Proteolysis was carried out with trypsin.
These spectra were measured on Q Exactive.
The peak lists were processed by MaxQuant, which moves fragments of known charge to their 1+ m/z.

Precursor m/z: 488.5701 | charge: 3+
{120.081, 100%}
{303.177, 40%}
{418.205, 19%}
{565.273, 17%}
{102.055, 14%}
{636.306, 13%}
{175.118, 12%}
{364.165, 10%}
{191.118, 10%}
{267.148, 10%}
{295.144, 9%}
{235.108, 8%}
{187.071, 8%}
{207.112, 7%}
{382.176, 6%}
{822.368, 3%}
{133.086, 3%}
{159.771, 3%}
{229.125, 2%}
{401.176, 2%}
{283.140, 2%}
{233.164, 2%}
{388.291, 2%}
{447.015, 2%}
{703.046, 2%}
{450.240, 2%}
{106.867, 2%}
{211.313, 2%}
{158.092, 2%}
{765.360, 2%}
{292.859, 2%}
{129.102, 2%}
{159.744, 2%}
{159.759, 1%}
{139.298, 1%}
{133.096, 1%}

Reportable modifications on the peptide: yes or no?
No, none to report.

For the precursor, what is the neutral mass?
1462.688 Da = 3 × (m/z − 1.00728).

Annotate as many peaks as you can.
| m/z | ion |
|---|---|
| 102.055 | E immonium |
| 120.081 | F immonium |
| 158.092 | y1-NH3 |
| 175.118 | y1 |
| 187.071 | internal GE |
| 207.112 | internal FS-CO |
| 235.108 | internal FS |
| 267.148 | a2 |
| 283.140 | y5(2+) |
| 295.144 | b2 |
| 303.177 | y3 |
| 364.165 | b3-H2O |
| 382.176 | b3 |
| 401.176 | y4-NH3 |
| 418.205 | y4 |
| 565.273 | y5 |
| 636.306 | y6 |
| 822.368 | y8 |

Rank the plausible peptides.
- FFSFLGEAFDGAR [99%]

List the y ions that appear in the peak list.
y1, y3, y4, y5, y6 and y8.